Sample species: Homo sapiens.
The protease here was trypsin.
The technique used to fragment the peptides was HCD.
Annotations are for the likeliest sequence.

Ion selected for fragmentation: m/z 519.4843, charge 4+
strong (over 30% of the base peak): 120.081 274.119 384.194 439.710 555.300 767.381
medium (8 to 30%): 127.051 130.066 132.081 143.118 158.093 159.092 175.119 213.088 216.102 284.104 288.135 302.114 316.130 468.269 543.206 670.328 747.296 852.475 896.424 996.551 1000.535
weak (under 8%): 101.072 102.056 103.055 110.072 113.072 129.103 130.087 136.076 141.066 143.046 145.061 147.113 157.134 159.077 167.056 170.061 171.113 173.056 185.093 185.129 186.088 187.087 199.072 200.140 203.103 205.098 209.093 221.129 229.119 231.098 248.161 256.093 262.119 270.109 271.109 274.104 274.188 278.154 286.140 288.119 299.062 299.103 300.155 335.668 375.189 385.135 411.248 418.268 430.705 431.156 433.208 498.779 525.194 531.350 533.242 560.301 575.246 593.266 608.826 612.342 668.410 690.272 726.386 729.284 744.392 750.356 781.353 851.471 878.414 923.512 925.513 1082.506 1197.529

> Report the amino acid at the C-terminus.
Residue: arginine (R).

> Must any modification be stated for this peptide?
The answer is no.

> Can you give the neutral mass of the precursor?
Neutral mass: 2073.908 Da; formula: (m/z − 1.00728) × 4.

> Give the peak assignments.
m/z 102.056: imm. E
m/z 110.072: imm. H
m/z 120.081: imm. F
m/z 141.066: int. GT-H2O
m/z 143.118: int. GL-CO
m/z 145.061: a(2)
m/z 158.093: y(1)-NH3
m/z 159.077: int. GT
m/z 159.092: imm. W
m/z 171.113: int. GL
m/z 173.056: b(2)
m/z 175.119: y(1)
m/z 185.093: int. PD-CO
m/z 203.103: int. TE-CO
m/z 205.098: int. FG
m/z 213.088: int. PD
m/z 229.119: int. LD
m/z 231.098: int. TE
m/z 256.093: b(3)-H2O
m/z 270.109: int. TEG-H2O
m/z 274.104: b(3)
m/z 274.119: int. DW-CO
m/z 274.188: y(2)
m/z 278.154: y(5)++
m/z 286.140: int. GLD
m/z 288.119: int. TEG
m/z 288.135: int. WE-CO
m/z 302.114: int. DW
m/z 316.130: int. WE
m/z 335.668: y(6)++
m/z 375.189: y(7)-H2O++
m/z 384.194: y(7)++
m/z 385.135: b(4)-H2O
m/z 411.248: y(3)
m/z 431.156: int. DWE
m/z 433.208: int. FGLD
m/z 439.710: y(8)-H2O++
m/z 468.269: y(4)
m/z 533.242: y(9)-NH3++
m/z 543.206: b(6)-H2O
m/z 555.300: y(5)
m/z 593.266: int. PDSGHV
m/z 670.328: y(6)
m/z 690.272: b(7)-H2O
m/z 747.296: b(8)-H2O
m/z 750.356: y(7)-NH3
m/z 767.381: y(7)
m/z 878.414: y(8)-H2O
m/z 896.424: y(8)
m/z 1082.506: y(9)
m/z 1197.529: y(10)

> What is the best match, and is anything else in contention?
GDTEGTFGLDWEPDSGHVR (confidence 99%)

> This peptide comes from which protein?
Cadherin-16 (CDH16, O75309), residues 493 to 511.

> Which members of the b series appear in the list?
b2 and b3.